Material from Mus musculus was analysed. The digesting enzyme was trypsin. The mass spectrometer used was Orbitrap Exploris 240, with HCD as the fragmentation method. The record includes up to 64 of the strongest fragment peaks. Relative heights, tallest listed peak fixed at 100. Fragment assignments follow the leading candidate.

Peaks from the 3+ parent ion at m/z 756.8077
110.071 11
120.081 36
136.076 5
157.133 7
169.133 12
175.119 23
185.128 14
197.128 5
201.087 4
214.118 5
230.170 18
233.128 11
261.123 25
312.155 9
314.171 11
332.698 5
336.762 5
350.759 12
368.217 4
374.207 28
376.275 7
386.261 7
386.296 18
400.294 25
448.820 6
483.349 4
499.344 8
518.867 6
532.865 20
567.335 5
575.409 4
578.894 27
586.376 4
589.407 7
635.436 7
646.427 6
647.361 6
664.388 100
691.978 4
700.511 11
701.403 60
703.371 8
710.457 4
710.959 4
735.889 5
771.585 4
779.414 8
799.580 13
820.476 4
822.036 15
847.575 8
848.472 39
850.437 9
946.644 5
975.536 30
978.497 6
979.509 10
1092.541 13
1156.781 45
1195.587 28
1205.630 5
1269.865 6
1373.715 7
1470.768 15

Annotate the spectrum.
376.28 y1 | 847.58 y3 | 946.64 y4 | 1156.78 y6 | 578.89 y6^2 | 1269.87 y7 | 635.44 y7^2 | 691.98 y8^2 | 822.04 y10^2 | 185.13 b2 | 314.17 b3 | 157.13 a2 | 136.08 imm Y | 230.17 whole tag

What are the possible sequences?
IAEVGGVPYLLPLVNK[TMT6plex]K[TMT6plex] (high)